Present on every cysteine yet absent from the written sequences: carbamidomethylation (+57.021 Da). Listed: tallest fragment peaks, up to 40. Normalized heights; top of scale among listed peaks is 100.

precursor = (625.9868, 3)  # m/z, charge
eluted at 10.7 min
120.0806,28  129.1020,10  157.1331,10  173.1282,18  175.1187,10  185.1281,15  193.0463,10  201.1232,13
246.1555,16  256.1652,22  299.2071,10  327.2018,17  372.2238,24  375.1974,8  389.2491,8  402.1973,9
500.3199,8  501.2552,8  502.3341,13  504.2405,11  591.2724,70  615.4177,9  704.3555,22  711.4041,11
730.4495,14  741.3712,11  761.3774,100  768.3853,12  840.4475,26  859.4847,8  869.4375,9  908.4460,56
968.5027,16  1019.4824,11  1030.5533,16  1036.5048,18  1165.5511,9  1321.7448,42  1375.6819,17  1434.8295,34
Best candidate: VTGKDPLEQFGISEEAR (99%)
Modifications: none; Theoretical neutral mass: 1874.9374 Da; Precursor mass error: +0.6 ppm; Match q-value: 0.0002; Measured neutral mass: 1874.939 Da
Fragment assignments:
761.3774: y7
591.2724: y5
908.4460: y8
120.0806: immonium F
840.4475: b8
704.3555: y6
173.1282: a2
1036.5048: y9
1375.6819: y12
968.5027: b9
246.1555: y2
201.1232: b2
504.2405: y4
711.4041: b7
1019.4824: y9-17
175.1187: y1
1165.5511: y10
402.1973: internal TGKD
375.1974: y3

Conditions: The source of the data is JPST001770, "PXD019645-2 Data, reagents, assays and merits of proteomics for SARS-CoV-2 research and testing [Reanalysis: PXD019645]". Protease for the digest: trypsin. The instrument used was Orbitrap Fusion Lumos.